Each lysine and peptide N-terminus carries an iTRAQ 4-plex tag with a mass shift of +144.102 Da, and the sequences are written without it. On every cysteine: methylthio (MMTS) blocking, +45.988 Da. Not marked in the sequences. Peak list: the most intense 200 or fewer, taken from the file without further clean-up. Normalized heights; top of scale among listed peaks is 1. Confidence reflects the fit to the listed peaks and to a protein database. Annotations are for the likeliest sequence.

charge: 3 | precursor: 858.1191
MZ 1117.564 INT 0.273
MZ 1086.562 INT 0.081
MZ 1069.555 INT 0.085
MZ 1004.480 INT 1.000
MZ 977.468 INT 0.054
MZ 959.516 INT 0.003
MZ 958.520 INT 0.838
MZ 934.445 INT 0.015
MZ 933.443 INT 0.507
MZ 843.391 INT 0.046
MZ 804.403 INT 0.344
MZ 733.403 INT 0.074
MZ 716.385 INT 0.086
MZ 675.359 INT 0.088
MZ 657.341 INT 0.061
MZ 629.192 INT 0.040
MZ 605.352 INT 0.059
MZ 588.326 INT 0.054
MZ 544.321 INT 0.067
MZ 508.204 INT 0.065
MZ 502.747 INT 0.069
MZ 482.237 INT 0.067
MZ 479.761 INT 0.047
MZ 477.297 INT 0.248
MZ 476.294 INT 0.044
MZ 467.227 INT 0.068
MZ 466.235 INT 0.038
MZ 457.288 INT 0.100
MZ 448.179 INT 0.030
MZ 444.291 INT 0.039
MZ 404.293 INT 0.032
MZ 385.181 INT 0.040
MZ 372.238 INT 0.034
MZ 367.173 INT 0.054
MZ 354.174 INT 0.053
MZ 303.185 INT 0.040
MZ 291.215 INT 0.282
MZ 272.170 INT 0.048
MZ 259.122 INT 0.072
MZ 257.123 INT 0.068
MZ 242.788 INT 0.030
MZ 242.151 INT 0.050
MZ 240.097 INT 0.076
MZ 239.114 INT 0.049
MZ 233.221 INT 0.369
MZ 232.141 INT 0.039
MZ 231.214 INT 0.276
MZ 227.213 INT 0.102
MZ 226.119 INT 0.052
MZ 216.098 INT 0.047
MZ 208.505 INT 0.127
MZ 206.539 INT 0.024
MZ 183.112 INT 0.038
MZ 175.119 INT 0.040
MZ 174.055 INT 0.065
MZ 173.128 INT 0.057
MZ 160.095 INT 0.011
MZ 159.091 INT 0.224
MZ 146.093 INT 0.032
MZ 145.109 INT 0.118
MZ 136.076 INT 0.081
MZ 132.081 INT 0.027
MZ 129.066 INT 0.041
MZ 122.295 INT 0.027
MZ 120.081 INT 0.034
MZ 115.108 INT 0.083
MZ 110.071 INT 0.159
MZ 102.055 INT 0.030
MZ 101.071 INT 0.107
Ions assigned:
- y1, 291.215
- y2, 477.297
- y3, 605.352
- y4, 733.403
- y6, 958.520
- y6²⁺, 479.761
- b3, 457.288
- b4, 544.321
- b5, 675.359
- b6, 804.403
- b7, 933.443
- b8, 1004.480
- b9, 1117.564
- y3-NH3, 588.326
- y4-NH3, 716.385
- y7-NH3, 1069.555
- b5-H2O, 657.341
- int(QS), 216.098
- int(QP), 226.119
- int(IQ), 242.151
- int(QQ), 257.123
- int(QQP), 354.174
- int(QQQ), 385.181
- int(QQQP), 482.237
- imm. Q, 101.071
- imm. E, 102.055
- imm. W, 159.091
- cleaved tag, 145.109
- reporter, 115.108
- imm. W+i, 160.095
- b7+i, 934.445
- y6+i, 959.516
Potential peptides:
  AIQSMEEAIIQQQPQQQWK (prob. 0.99)
PTMs: only the fixed ones | Elemental formula: C107[13C]6H182N30[15N]2O34S | Monoisotopic mass: 2571.3359 Da | Taxon: Triticum aestivum | Stretches of unproven order: A1-Q3, I10-Q13, P14-Q15

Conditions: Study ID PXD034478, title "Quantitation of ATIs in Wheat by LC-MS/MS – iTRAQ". Species in the dataset: Triticum aestivum and Triticum turgidum subsp. durum. Sample details: material: wholemeal flour (grain); extract: total extractable protein (50% 1-propanol, Tris-HCl, DTT), tryptic peptides; itraq mix: control cultivar (114, 116) and ATI-silenced line (115, 117). Digestion: trypsin. Which instrument? Q Exactive HF.